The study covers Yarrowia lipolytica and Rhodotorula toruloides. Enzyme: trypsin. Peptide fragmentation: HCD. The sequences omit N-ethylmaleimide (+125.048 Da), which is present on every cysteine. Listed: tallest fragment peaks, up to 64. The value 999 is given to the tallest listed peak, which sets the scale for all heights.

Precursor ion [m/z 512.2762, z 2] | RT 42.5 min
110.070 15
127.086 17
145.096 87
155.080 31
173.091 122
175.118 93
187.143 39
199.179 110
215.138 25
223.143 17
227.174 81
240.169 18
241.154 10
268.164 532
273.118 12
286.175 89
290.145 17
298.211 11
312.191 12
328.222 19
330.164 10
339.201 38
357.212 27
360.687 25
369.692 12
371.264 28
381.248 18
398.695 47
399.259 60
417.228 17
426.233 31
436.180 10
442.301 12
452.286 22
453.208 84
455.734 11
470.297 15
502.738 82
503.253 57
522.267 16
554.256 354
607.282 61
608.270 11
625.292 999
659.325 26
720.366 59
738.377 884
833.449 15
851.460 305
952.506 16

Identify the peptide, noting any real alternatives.
ATILATYDR [99%]

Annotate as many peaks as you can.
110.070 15 ?
127.086 17 ?
145.096 87 a2
155.080 31 b2-H2O
173.091 122 b2
175.118 93 y1
187.143 39 int TI-CO
199.179 110 int IL-CO
215.138 25 int TI
223.143 17 ?
227.174 81 int IL
240.169 18 ?
241.154 10 ?
268.164 532 b3-H2O
273.118 12 y2-NH3
286.175 89 b3
290.145 17 y2
298.211 11 int ILA
312.191 12 ?
328.222 19 int TIL
330.164 10 ?
339.201 38 ?
357.212 27 ?
360.687 25 y6-H2O^2
369.692 12 y6^2
371.264 28 a4
381.248 18 b4-H2O
398.695 47 ?
399.259 60 b4
417.228 17 y7-H2O^2
426.233 31 y7^2
436.180 10 y3-NH3
442.301 12 a5
452.286 22 b5-H2O
453.208 84 y3
455.734 11 ?
470.297 15 b5
502.738 82 ?
503.253 57 ?
522.267 16 ?
554.256 354 y4
607.282 61 y5-H2O
608.270 11 y5-NH3
625.292 999 y5
659.325 26 ?
720.366 59 y6-H2O
738.377 884 y6
833.449 15 y7-H2O
851.460 305 y7
952.506 16 y8

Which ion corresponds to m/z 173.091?
m/z 173.091 is assigned as b2, that is, the first 2 residues (AT), charge 1+.

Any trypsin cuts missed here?
Zero.

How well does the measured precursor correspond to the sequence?
The mass error is -1.8 ppm, as the calculated m/z is 512.2771.

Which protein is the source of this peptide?
RHTO0S23e00826g1_1 (RHTO0S_23e00826g, A0A061BGK8, Rhodotorula toruloides), residues 1156 to 1164; the same sequence is also encoded elsewhere (other genes: 2).